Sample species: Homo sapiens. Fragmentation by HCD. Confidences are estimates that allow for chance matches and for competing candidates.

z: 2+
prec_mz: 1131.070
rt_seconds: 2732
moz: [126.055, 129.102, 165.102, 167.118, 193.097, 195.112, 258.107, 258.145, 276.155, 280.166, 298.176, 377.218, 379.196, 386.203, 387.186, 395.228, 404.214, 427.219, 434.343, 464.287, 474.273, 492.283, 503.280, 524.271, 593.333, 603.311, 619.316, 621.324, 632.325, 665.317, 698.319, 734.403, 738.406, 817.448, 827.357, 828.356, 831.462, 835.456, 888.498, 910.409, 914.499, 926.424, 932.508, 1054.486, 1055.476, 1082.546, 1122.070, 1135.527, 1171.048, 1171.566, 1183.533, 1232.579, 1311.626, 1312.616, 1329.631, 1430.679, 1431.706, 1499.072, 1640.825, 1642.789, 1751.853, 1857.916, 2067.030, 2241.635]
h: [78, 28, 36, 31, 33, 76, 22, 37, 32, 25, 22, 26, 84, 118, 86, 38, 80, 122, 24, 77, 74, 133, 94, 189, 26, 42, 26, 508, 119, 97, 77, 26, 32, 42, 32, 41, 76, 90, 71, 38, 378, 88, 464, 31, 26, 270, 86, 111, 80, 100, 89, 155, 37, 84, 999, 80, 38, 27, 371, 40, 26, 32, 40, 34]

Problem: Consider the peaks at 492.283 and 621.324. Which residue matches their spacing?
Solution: With a residue mass of 129.043, glutamate (E) matches the gap of 129.041.

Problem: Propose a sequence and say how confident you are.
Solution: PPPSIEPLTPPPQYDEVQEK [confident]

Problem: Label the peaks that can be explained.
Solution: 129.10 = y1-H2O; 167.12 = a2; 195.11 = b2; 258.11 = internal QE; 258.15 = y2-H2O; 276.16 = y2; 280.17 = internal PSI-H2O; 298.18 = internal PSI; 379.20 = b4; 386.20 = y3-H2O; 387.19 = y3-NH3; 395.23 = internal PPSI; 404.21 = y3; 427.22 = internal PSIE; 464.29 = a5; 474.27 = b5-H2O; 492.28 = b5; 503.28 = y4; 524.27 = internal PPSIE; 593.33 = a6; 603.31 = b6-H2O; 621.32 = b6; 632.33 = y5; 665.32 = y11^2; 698.32 = internal PPPQYD; 831.46 = b8; 910.41 = y7; 914.50 = b9-H2O; 932.51 = b9; 1082.55 = y19^2; 1122.07 = prec-H2O^2; 1135.53 = y9; 1232.58 = y10; 1311.63 = y11-H2O; 1312.62 = y11-NH3; 1329.63 = y11; 1430.68 = y12; 1640.83 = y14; 1751.85 = y15-H2O; 1857.92 = b17; 2067.03 = y18

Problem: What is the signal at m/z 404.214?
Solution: Peak at m/z 404.214, assigned y3: the last 3 residues (QEK), charge 1+.

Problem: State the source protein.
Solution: Transmembrane protein 51 (TMEM51, Q9NW97), residues 226 to 245.

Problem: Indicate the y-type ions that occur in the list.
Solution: y2, y3, y4, y5, y7, y9, y10, y11, y12, y14, y18 and y19.